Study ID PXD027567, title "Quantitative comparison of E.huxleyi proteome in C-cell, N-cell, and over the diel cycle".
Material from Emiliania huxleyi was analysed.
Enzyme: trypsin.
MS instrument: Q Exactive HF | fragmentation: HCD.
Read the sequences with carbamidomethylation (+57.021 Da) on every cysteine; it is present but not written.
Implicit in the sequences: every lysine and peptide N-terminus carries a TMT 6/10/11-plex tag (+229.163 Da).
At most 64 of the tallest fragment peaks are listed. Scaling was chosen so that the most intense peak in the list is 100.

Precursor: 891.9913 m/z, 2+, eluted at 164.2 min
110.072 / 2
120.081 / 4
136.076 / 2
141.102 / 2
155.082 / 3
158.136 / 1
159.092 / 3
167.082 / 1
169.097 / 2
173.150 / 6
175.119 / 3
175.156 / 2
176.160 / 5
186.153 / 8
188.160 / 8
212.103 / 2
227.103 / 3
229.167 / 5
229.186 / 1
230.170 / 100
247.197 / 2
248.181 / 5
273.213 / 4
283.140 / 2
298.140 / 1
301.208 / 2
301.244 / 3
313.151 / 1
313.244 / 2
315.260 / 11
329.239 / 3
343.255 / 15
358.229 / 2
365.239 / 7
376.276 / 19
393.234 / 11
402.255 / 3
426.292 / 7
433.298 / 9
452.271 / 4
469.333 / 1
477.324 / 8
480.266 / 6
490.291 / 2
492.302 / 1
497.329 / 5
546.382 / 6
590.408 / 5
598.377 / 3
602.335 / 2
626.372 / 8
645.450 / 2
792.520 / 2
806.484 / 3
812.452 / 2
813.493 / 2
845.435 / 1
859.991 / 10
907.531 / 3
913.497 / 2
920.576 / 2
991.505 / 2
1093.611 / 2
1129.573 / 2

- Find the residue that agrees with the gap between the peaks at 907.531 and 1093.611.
  A residue mass of 186.079, that of tryptophan (W), matches the observed gap of 186.080.

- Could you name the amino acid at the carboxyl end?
  That is lysine (K).

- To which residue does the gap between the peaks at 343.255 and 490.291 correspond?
  gap=147.036; residue=methionine (M) with oxidation; residue mass=147.035

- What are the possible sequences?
  LM(ox)AEWTSEITK
Match confidence: 0.99

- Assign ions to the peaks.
    159.092 immonium W
  230.170 intact tag
  315.260 a1+
  343.255 b1+
  376.276 y1+
  426.292 b2-CH4SO+
  477.324 y2+
  490.291 b2+
  497.329 b3-CH4SO+
  590.408 y3+
  626.372 b4-CH4SO+
  806.484 y5+
  812.452 b5-CH4SO+
  859.991 precursor-CH4SO++
  907.531 y6+
  913.497 b6-CH4SO+
  1093.611 y7+
  1129.573 b8-CH4SO+
Looks chimeric with: YSPSQAGAFVLGK (2+, m/z 892.02): y2+ 433.298, b2+ 480.266, y3+ 546.382, y4+ 645.450, y5+ 792.520, y7+ 920.576, b8+ 991.505